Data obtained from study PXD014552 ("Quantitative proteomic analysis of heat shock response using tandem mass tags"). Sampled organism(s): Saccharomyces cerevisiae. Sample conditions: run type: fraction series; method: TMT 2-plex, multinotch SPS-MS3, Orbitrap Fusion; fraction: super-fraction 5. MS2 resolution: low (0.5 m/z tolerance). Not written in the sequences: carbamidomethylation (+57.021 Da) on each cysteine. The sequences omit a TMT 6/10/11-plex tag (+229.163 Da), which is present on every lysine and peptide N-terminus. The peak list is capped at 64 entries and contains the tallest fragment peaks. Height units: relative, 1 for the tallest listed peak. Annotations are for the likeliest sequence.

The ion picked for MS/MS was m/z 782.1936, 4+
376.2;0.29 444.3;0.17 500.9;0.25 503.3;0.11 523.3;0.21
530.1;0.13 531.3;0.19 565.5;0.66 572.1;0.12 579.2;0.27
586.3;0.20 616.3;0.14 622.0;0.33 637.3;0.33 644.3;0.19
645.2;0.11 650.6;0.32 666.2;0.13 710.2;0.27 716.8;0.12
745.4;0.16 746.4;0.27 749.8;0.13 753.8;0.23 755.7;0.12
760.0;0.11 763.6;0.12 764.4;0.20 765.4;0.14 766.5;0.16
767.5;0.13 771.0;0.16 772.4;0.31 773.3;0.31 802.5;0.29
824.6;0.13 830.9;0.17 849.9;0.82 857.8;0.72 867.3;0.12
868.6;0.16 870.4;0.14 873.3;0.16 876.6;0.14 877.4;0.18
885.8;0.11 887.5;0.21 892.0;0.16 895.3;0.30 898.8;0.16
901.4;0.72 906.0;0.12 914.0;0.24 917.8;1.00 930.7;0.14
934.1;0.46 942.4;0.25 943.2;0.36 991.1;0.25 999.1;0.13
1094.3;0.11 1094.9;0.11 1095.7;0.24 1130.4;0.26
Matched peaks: 376.2 y1, 503.3 a3, 523.3 y2, 531.3 b3, 565.5 b8++, 622.0 b9++, 637.3 y3, 650.6 b10++, 766.5 y4, 857.8 b12++, 867.3 y5, 885.8 y11++, 887.5 b6, 901.4 b13++, 914.0 y12++, 999.1 y14++, 1130.4 b17++
Proposed sequence: SLTPCVLELGGKSPTFITENFK - confident, 99%
Elemental formula: C134[13C]12H236N29[15N]3O40S; Theoretical neutral mass: 3124.7451 Da; Precursor mass error: +0.1 ppm; Share of listed intensity explained: 33%; Cleavages seen: 13 of 21; Taxon: Saccharomyces cerevisiae; Precursor neutral mass: 3124.745 Da; Order taken from the database: S1-T3, P4-V6, L7-E8, P14-I17